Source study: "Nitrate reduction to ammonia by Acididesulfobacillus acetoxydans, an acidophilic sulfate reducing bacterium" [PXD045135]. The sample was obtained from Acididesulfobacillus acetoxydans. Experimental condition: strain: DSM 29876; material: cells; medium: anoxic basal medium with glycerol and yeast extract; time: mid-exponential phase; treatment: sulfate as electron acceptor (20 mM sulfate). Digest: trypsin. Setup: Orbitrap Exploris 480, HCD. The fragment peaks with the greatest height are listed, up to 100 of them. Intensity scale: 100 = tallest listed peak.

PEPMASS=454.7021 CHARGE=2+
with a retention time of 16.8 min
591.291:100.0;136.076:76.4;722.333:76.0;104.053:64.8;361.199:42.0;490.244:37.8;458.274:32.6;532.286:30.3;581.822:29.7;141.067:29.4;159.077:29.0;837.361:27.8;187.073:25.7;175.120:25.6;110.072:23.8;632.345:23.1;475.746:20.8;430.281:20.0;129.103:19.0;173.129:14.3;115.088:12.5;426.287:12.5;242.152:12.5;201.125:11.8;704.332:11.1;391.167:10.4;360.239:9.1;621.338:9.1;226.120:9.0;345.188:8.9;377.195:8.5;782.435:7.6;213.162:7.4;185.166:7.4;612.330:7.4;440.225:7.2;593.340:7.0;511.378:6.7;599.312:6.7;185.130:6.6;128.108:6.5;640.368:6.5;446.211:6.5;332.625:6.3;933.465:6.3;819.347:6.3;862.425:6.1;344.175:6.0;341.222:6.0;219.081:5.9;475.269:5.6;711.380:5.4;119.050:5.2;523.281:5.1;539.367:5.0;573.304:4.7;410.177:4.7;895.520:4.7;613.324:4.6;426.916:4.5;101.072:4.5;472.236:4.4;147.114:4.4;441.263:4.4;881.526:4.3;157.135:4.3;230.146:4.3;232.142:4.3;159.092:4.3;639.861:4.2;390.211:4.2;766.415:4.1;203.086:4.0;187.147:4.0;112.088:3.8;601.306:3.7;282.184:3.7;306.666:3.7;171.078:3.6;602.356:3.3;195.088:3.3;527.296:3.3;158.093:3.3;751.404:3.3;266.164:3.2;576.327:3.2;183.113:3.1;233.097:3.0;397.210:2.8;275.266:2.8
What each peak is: 104.05 [immonium M], 112.09 [immonium R-NH3], 158.09 [y1-NH3], 159.08 [a2], 159.09 [immonium W], 175.12 [y1], 187.07 [b2], 233.10 [internal MT], 344.18 [y2-NH3], 361.20 [y2], 410.18 [y6-H2O++], 472.24 [y3-H2O], 490.24 [y3], 591.29 [y4], 722.33 [y5], 819.35 [y6-H2O], 837.36 [y6]
Best candidate: ADMTEWR
ID confidence: 99%
Chemical formula: C38H57N11O13S
Theoretical neutral mass: 907.3858 Da
Mass error: +4.2 ppm
Matched intensity: 40%
Bonds covered: 6 of 6
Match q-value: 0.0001
Organism: Acididesulfobacillus acetoxydans
Precursor neutral mass: 907.390 Da
Probable second peptide in the scan: RSTIYPQMVGHTIAVHDGRK (5+, m/z 454.05): 147.11 [y1], 345.19 [b3], 360.24 [y3], 458.27 [b4], 621.34 [b5], 782.44 [y7], 895.52 [y8]